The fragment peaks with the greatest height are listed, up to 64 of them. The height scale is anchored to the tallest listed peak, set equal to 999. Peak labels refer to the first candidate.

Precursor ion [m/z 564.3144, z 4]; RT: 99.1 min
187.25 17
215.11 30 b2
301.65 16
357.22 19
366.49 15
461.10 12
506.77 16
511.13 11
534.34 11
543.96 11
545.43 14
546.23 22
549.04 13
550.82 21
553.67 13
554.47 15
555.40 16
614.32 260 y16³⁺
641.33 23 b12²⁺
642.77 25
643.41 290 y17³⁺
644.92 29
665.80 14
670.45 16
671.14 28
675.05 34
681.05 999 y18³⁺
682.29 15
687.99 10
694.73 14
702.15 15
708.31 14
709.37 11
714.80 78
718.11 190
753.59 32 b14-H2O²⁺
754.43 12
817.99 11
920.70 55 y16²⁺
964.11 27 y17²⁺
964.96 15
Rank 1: LTISPNLLDELAKDEGKLER (confidence 0.90)
Calculated monoisotopic mass: 2253.2216 Da; Mass error: +3.0 ppm; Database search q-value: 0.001; Measured neutral mass: 2253.228 Da; Order not shown by the fragments: L1-T2, P5-A12, K13-R20

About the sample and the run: The protease here was trypsin. Which instrument and fragmentation? LTQ Orbitrap and CID. Fragment m/z values are accurate only to about 0.5.